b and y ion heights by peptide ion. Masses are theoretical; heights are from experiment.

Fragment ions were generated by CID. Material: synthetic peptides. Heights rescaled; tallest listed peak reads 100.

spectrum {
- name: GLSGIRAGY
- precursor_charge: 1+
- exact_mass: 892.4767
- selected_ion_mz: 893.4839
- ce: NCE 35
258.145 2 b3
310.140 8 y3
315.166 7 b4
428.250 17 b5
466.241 11 y4
579.325 8 y5
584.352 100 b6
636.346 16 y6
655.389 16 b7
712.410 43 b8
723.378 18 y7
836.462 4 y8
}

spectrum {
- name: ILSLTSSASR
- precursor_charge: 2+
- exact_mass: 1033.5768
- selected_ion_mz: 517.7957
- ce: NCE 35
175.119 5 y1
227.175 8 b2
262.151 16 y2
314.207 49 b3
333.188 16 y3
361.196 3 y7++
404.712 4 y8++
420.220 25 y4
427.292 57 b4
461.254 5 y9++
507.252 55 y5
528.339 16 b5
608.300 100 y6
615.371 11 b6
702.403 7 b7
721.384 52 y7
773.440 5 b8
808.416 1 y8
860.472 3 b9
}

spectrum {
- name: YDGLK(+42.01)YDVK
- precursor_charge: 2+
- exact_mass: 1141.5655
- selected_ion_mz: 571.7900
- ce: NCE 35
246.181 34 y2
279.098 31 b2
336.119 13 b3
347.692 2 y5++
361.208 13 y3
404.234 3 y6++
432.745 9 y7++
449.203 14 b4
490.258 4 y8++
524.271 49 y4
619.309 18 b5
694.377 75 y5
782.372 7 b6
807.461 10 y6
864.483 100 y7
897.399 47 b7
979.509 15 y8
996.467 13 b8
}

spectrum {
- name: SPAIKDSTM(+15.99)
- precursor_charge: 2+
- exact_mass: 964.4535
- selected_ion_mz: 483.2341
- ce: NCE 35
166.053 35 y1
185.092 24 b2
249.158 4 b5++
256.129 35 b3
267.101 9 y2
354.133 2 y3
369.213 33 b4
391.192 17 y7++
400.711 26 b8++
439.718 100 y8++
469.160 11 y4
497.308 2 b5
597.255 80 y5
612.335 2 b6
699.367 7 b7
710.339 37 y6
781.376 59 y7
800.415 48 b8
878.429 2 y8
}

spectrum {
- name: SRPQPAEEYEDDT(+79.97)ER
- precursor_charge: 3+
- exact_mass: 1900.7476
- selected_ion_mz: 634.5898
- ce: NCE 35
235.130 2 b4++
243.091 4 y3++
244.140 13 b2
283.656 7 b5++
304.162 7 y2
319.174 16 b6++
341.193 1 b3
358.118 2 y5++
383.696 29 b7++
422.640 8 y6++
448.217 50 b8++
469.252 38 b4
485.176 15 y3
504.171 35 y7++
529.749 100 b9++
566.305 5 b5
568.693 21 y8++
594.270 99 b10++
600.203 18 y4
637.342 2 b6
651.784 17 b11++
668.732 4 y10++
709.297 17 b12++
715.229 56 y5
717.259 27 y11++
766.384 27 b7
781.288 6 y12++
829.815 21 y13++
844.272 40 y6
864.325 11 b14++
895.427 26 b8
907.865 8 y14++
1007.335 20 y7
1058.490 9 b9
1136.378 7 y8
1265.421 2 y9
}

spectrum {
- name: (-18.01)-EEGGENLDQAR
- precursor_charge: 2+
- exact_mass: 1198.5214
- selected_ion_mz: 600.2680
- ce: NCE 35
175.119 7 y1
241.082 1 b2
246.156 22 y2
298.103 2 b3
301.666 2 y5++
355.125 9 b4
358.688 1 y6++
374.215 31 y3
423.209 2 y7++
451.720 5 y8++
480.231 25 y9++
484.167 33 b5
489.242 97 y4
711.294 100 b7
716.369 51 y6
826.321 16 b8
845.411 4 y7
902.433 1 y8
954.380 15 b9
1025.417 25 b10
}

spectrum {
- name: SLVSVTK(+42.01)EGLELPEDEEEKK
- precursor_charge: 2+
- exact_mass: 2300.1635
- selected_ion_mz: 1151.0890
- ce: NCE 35
387.224 1 b4
404.250 2 y3
486.292 1 b5
533.293 4 y4
587.340 2 b6
593.322 1 b11++
623.296 1 y10++
662.336 13 y5
708.349 1 y12++
757.445 3 b7
772.870 1 y13++
777.362 8 y6
857.923 5 y14++
886.488 5 b8
906.405 3 y7
908.447 11 y15++
943.509 5 b9
949.467 1 b17++
957.981 9 y16++
1001.497 15 y17++
1003.458 100 y8
1013.989 2 b18++
1051.031 9 y18++
1056.594 4 b10
1078.036 3 b19++
1107.573 6 y19++
1116.542 42 y9
1185.636 8 b11
1245.584 25 y10
1298.720 14 b12
1358.669 10 y11
1395.773 2 b13
1415.690 45 y12
1544.733 21 y13
1639.843 3 b15
1714.838 10 y14
1815.886 16 y15
}

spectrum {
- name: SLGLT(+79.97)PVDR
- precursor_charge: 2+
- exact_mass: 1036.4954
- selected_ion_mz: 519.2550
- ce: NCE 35
175.119 3 y1
201.123 25 b2
258.145 23 b3
290.146 4 y2
334.144 2 y5++
371.229 15 b4
389.214 2 y3
390.686 2 y6++
419.197 100 y7++
475.739 9 y8++
486.267 55 y4
552.243 8 b5
649.296 10 b6
667.281 43 y5
780.365 10 y6
837.387 98 y7
863.391 3 b8
}

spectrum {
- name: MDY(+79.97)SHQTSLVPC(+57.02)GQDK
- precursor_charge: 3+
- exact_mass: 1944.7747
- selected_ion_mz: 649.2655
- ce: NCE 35
247.075 2 b2
262.140 1 y2
352.655 25 y6++
357.601 1 b5++
390.198 1 y3
402.189 3 y7++
421.631 3 b6++
447.220 4 y4
458.731 2 y8++
472.154 4 b7++
490.104 4 b3
502.247 4 y9++
515.670 5 b8++
552.771 2 y10++
572.212 20 b9++
577.136 3 b4
607.250 23 y5
616.801 18 y11++
621.747 45 b10++
704.303 100 y6
714.195 2 b5
728.846 2 y13++
778.799 1 b13++
803.372 11 y7
842.254 3 b6
850.361 9 y14++
900.342 4 b15++
907.874 20 y15++
916.456 5 y8
943.302 2 b7
1003.488 3 y9
1030.334 1 b8
1104.535 2 y10
1143.418 4 b9
1242.486 10 b10
}

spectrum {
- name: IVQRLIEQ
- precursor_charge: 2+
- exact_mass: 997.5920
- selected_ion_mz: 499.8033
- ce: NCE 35
147.076 8 y1
213.160 15 b2
276.119 27 y2
341.218 7 b3
389.203 9 y3
393.727 8 y6++
426.769 6 b7++
443.261 5 y7++
610.404 16 b5
658.388 11 y5
723.488 100 b6
786.447 47 y6
852.530 51 b7
885.515 3 y7
}